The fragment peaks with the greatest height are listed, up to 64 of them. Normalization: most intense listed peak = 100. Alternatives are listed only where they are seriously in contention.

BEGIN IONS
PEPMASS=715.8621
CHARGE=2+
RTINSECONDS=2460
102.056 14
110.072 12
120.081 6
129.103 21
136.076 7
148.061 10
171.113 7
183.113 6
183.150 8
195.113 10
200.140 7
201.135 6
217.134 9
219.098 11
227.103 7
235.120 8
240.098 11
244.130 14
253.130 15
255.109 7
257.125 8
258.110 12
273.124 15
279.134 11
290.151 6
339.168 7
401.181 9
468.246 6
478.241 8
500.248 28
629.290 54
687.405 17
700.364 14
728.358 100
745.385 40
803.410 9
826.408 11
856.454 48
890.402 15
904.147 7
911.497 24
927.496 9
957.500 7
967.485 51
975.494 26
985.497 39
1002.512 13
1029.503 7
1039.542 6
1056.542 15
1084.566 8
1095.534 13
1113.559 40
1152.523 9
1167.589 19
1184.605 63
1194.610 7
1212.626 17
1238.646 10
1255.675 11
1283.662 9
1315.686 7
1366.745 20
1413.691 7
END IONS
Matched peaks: imm. E 102.056, y1 148.061, int VA 171.113, y2 219.098, int EQ-H2O 240.098, b2-NH3 255.109, int EQ 258.110, b4 500.248, b5 629.290, a6 700.364, b6 728.358, b7 856.454, a8 957.500, b8-H2O 967.485, b8 985.497, b9 1113.559, b10-H2O 1194.610, b10 1212.626, a11 1255.675, b11 1283.662, y11 1315.686
Match: DRLDEVKEQVAE (99%)
Monoisotopic mass: 1429.7049 Da
Precursor mass error: +3.3 ppm
Cleavages seen: 9 of 11
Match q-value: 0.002
Protein: Apolipoprotein E (APOE, P02649)
Residues the ladder does not order: R2-D4

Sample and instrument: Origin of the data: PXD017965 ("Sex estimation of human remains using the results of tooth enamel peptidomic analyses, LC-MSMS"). Material from Homo sapiens was analysed. Conditions of this sample: material: tooth enamel (archaeological remains). Note that the peptides were measured with no protease digestion. Data acquired on Q Exactive.